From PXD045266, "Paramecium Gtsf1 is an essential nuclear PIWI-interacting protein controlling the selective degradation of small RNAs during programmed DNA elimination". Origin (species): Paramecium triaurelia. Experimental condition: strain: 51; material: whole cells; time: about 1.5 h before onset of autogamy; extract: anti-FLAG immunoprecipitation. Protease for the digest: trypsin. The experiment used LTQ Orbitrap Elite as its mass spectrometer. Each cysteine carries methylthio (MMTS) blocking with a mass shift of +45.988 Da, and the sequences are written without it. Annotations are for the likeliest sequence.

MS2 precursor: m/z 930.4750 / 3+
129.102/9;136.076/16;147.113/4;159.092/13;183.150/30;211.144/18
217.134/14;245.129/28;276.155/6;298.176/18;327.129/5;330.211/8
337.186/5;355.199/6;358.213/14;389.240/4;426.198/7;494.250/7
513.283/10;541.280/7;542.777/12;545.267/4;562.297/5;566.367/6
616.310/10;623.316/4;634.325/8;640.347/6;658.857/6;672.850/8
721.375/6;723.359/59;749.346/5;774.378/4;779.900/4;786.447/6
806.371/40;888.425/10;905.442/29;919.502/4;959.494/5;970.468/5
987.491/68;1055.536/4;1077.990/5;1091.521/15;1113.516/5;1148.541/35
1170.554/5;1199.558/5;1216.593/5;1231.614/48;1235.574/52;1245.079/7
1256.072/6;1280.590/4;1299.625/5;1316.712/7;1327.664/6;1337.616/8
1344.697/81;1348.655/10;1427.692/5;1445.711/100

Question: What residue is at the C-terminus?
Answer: It is lysine (K).

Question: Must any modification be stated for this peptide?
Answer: No reportable modification.

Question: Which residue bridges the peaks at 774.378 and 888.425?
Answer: Peak-to-peak difference 114.047; matches asparagine (N), residue mass 114.043.

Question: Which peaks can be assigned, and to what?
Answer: 147.113 -> y1+, 276.155 -> y2+, 389.240 -> y3+, 634.325 -> y5+, 749.346 -> y6+, 806.371 -> y7+, 905.442 -> y8+, 1091.521 -> y9+, 1148.541 -> y10+, 1235.574 -> y11+, 1348.655 -> y12+, 1445.711 -> y13+, 723.359 -> y13++, 779.900 -> y14++, 562.297 -> b5+, 774.378 -> b7+, 888.425 -> b8+, 987.491 -> b9+, 494.250 -> b9++, 542.777 -> b10++, 1231.614 -> b11+, 616.310 -> b11++, 1344.697 -> b12+, 672.850 -> b12++, 721.375 -> b13++, 129.102 -> y1-H2O+, 1427.692 -> y13-H2O+, 211.144 -> b2-NH3+, 545.267 -> b5-NH3+, 970.468 -> b9-NH3+, 1327.664 -> b12-NH3+, 959.494 -> a9+, 217.134 -> PF-CO internal, 245.129 -> PF internal, 298.176 -> PIS internal, 327.129 -> NPD internal, 355.199 -> PISG internal, 358.213 -> PFI internal, 426.198 -> PDNV internal, 541.280 -> PISGW internal, 640.347 -> PISGWV internal, 136.076 -> imm Y, 159.092 -> imm W

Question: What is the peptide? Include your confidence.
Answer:
1. KVGYNPDNVPFIPISGWVGDNMLEK [almost certain]

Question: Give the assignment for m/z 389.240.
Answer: At m/z 389.240: y3+, corresponding to the last 3 residues (LEK), charge 1+.

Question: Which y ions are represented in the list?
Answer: y1, y2, y3, y5, y6, y7, y8, y9, y10, y11, y12, y13 and y14.

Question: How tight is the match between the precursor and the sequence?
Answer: Against the calculated m/z of 930.4704, the error is +4.9 ppm.

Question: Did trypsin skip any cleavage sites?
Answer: n = 1; after K1.